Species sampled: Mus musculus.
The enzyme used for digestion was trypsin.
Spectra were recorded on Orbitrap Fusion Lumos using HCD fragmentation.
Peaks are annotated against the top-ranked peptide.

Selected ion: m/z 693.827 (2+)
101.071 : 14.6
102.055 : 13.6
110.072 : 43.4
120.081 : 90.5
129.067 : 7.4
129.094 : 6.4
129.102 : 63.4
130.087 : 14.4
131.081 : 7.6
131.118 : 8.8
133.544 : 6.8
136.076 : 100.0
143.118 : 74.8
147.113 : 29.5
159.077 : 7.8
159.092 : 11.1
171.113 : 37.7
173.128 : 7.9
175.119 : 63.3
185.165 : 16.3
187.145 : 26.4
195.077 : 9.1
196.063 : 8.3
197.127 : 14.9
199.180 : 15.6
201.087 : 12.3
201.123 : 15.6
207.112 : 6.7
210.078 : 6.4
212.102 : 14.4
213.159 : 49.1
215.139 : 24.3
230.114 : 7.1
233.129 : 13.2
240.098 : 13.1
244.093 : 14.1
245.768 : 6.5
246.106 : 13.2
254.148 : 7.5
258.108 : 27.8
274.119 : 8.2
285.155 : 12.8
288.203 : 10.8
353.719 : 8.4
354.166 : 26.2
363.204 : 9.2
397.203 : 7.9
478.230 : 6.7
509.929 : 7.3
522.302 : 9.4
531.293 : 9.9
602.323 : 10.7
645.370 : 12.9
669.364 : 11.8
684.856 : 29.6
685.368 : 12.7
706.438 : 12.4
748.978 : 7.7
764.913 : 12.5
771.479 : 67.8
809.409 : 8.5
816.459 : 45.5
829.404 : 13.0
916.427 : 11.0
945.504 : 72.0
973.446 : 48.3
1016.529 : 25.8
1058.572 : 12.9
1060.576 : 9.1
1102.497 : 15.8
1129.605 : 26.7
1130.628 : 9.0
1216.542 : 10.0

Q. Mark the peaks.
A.
| m/z | ion |
|---|---|
| 175.12 | y1 +R |
| 288.20 | y2 +L |
| 522.30 | y4 +SF |
| 669.36 | y5 +F |
| 829.40 | y6 +C[+57.0215] |
| 916.43 | y7 +S |
| 973.45 | y8 +G |
| 1102.50 | y9 +E |
| 1216.54 | y10 +N |
| 171.11 | b2 +GI |
| 285.16 | b3 +N |
| 478.23 | y8-18^2+ |
| 143.12 | a2 |
| 102.06 | imm(E) |
| 120.08 | imm(F) |

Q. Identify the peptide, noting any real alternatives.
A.
1. GINEGSC[+57.0215]FSFLR, 99%

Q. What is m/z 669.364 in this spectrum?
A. The m/z 669.364 peak is y5, meaning the last 5 residues (FSFLR), charge 1+.

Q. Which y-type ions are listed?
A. y1, y2, y4, y5, y6, y7, y8, y9 and y10.